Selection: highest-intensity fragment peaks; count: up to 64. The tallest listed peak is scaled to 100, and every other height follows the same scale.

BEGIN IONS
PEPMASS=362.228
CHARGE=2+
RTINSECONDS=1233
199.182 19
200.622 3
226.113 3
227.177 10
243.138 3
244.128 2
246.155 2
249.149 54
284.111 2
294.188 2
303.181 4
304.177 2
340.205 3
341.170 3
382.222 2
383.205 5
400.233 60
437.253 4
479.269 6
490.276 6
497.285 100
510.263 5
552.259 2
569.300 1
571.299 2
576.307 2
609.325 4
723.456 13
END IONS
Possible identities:
1. LLPPGAR | high, 95%
Formula: C33H58N10O8
Share of listed intensity explained: 84%
Cleavages seen: 4 of 6
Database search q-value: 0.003
Neutral mass: 722.441 Da
Order not shown by the fragments: A6-R7
Labelled peaks:
246.155	y2
303.181	y3
400.233	y4
200.622	y4^2
497.285	y5
249.149	y5^2
227.177	b2
382.222	y4-H2O
383.205	y4-NH3
199.182	a2
723.456	prec

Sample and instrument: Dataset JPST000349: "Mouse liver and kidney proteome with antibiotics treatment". Taxonomy: Mus musculus. The digestion used trypsin. MS instrument: TripleTOF 5600.